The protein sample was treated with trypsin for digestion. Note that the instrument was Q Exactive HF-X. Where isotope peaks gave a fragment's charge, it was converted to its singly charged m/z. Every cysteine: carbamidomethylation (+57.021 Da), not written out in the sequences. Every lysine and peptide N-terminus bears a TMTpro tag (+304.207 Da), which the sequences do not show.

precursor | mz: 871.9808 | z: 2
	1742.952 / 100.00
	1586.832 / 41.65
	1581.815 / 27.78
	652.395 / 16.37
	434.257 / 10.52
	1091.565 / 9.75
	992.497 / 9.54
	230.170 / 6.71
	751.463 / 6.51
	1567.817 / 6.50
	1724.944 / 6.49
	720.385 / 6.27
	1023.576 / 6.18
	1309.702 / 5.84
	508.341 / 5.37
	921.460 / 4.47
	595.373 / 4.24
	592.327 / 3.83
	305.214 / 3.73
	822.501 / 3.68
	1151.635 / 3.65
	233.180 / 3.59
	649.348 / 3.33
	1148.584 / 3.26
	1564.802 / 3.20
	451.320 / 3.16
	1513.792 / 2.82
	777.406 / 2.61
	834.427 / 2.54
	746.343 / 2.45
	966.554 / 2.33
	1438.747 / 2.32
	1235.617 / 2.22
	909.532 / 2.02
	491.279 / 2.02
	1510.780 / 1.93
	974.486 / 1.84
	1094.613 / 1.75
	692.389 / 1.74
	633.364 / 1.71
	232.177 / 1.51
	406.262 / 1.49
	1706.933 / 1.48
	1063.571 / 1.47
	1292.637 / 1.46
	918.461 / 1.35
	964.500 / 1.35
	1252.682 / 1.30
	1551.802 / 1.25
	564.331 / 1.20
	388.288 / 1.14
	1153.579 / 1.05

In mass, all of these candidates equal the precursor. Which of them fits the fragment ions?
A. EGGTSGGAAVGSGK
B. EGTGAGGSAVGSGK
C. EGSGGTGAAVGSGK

Candidate B: EGTGAGGSAVGSGK. Number of matched b and y ions: 18 for A, 26 for B and 16 for C.

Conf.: 99%
Annotation:
451.320 y(1) +K
508.341 y(2) +G
595.373 y(3) +S
652.395 y(4) +G
751.463 y(5) +V
822.501 y(6) +A
909.532 y(7) +S
966.554 y(8) +G
1023.576 y(9) +G
1094.613 y(10) +A
1151.635 y(11) +G
1252.682 y(12) +T
1309.702 y(13) +G
434.257 b(1) +E
491.279 b(2) +G
592.327 b(3) +T
649.348 b(4) +G
720.385 b(5) +A
777.406 b(6) +G
834.427 b(7) +G
921.460 b(8) +S
992.497 b(9) +A
1091.565 b(10) +V
1148.584 b(11) +G
1235.617 b(12) +S
1292.637 b(13) +G
974.486 b(9)-H2O
406.262 a(1)
564.331 a(3)
692.389 a(5)
964.500 a(9)
1063.571 a(10)
1742.952 p
305.214 intact tag